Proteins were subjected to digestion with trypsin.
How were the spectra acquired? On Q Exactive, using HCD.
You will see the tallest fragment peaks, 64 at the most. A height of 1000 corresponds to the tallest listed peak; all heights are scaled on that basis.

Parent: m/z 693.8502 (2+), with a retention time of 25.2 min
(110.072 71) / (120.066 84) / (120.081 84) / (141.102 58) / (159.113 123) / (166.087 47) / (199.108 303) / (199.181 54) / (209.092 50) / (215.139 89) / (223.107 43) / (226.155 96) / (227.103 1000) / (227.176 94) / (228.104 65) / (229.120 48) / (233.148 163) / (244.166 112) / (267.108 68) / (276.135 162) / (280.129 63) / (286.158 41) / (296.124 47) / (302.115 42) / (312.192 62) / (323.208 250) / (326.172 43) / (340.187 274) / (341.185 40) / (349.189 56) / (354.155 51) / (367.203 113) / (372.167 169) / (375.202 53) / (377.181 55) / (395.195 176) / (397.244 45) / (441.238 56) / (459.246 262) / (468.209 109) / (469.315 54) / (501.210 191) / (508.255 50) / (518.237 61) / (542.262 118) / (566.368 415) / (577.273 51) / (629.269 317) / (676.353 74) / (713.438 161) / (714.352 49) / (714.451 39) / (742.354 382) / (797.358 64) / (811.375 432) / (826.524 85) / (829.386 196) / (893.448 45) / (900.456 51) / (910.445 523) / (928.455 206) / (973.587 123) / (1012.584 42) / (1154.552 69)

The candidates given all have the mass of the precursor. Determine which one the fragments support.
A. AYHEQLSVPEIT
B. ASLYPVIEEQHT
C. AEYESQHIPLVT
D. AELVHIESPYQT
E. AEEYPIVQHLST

A: AYHEQLSVPEIT. Matched b and y ions stand at 10 for A, 1 for B, 1 for C, 1 for D and 1 for E.

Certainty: 0.99
Peaks accounted for: 110.072 -> H immonium | 120.066 -> y1 | 215.139 -> y2-H2O | 233.148 -> y2 | 326.172 -> int. VPE | 340.187 -> int. PEI | 354.155 -> b3-H2O | 372.167 -> b3 | 397.244 -> int. LSVP | 441.238 -> y4-H2O | 459.246 -> y4 | 501.210 -> b4 | 508.255 -> int. HEQL | 629.269 -> b5 | 742.354 -> b6 | 811.375 -> b7-H2O | 829.386 -> b7 | 900.456 -> a8 | 910.445 -> b8-H2O | 928.455 -> b8 | 1154.552 -> b10